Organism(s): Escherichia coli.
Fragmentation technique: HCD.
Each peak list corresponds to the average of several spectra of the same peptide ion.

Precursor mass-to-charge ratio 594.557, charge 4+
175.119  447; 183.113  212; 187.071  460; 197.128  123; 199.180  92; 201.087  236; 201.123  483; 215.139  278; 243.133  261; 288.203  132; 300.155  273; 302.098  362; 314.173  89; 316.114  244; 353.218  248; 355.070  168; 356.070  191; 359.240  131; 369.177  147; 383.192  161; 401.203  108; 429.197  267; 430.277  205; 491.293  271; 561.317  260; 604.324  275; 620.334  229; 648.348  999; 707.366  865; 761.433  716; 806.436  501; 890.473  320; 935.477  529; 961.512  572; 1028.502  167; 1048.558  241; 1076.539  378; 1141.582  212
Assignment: ADDIQIRDADTLLEVSETSKR (confidence 0.90)
Mods: none
Molecular formula: C98H167N29O39
Share of listed intensity explained: 34%
Cleavages seen: 9 of 20
Protein: Pantothenate synthetase (panC, P31663)
Residues: 240-260
Organism: Escherichia coli
Stretches of unproven order: A1-D2, I4-L12, T18-K20
Fragment matches:
175.119: y1
491.293: y4
620.334: y5
707.366: y6
806.436: y7
935.477: y8
1048.558: y9
187.071: b2
302.098: b3
401.203: int ADTL